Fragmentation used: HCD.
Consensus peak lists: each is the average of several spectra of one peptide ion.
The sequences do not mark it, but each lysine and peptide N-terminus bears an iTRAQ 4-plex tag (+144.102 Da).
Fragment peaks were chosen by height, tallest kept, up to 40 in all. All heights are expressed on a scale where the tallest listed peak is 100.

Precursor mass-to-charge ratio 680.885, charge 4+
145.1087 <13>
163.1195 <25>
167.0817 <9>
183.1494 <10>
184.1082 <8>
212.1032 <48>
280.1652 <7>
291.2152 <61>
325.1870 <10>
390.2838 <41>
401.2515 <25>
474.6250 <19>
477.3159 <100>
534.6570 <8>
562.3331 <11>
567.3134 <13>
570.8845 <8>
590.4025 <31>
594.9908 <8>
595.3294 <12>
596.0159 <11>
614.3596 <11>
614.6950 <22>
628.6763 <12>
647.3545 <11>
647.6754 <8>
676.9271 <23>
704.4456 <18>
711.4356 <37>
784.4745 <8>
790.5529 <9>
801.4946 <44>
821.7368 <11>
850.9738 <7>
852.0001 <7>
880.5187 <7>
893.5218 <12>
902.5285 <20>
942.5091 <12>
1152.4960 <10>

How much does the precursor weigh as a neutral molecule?
From (m/z − 1.00728) × 4 we get 2719.511 Da.

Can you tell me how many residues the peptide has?
The peptide has 19 residues.

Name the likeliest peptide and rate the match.
KTKPPRPDS[Phospho]PTTTPNISVK [0.95]

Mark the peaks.
291.2152 y_1; 390.2838 y_2; 477.3159 y_3; 590.4025 y_4; 704.4456 y_5; 801.4946 y_6; 401.2515 y_6++; 790.5529 b_3; 570.8845 b_6++; 676.9271 b_8++; 784.4745 y_6-NH3; 711.4356 b_9-H3PO4++; 184.1082 internal PN-CO; 212.1032 internal PN; 325.1870 internal PNI; 145.1087 cleaved tag

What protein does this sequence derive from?
ETS-related transcription factor Elf-1 (Elf1, Q60775), residues 179 to 197.

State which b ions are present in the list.
b3, b6 and b8.

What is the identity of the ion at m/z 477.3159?
The signal at m/z 477.3159 is annotated y_3: the last 3 residues (SVK), charge 1+.